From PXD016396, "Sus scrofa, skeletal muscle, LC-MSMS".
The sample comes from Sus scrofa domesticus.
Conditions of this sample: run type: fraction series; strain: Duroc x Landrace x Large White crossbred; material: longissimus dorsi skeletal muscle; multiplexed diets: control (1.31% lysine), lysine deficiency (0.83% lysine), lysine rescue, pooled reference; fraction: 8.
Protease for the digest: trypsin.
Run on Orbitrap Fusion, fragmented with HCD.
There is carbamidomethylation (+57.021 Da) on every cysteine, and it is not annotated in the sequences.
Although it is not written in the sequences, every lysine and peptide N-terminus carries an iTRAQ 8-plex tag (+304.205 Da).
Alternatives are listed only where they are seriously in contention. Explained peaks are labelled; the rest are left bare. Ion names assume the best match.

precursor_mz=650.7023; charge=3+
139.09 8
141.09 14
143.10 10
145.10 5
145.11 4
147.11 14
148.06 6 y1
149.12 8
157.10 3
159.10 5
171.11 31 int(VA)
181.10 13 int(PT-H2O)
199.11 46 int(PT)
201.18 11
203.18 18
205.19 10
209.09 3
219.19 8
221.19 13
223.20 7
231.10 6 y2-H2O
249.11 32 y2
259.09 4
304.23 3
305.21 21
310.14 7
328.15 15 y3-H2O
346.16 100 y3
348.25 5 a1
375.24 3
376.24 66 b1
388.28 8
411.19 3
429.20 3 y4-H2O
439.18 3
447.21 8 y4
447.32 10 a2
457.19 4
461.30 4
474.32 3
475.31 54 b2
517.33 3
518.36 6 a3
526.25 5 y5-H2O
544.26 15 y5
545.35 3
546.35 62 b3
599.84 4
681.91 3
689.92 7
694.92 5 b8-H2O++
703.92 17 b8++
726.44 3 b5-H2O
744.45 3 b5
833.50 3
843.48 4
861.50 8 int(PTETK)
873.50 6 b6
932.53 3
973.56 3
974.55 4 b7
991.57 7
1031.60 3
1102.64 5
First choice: AVAPTETKPTPTE (high)
PTMs: only the fixed ones
Molecular formula: C72[13C]14H144N20[15N]2O28
Matched intensity: 68%
Bond coverage: 11 of 12
Observed mass: 1949.085 Da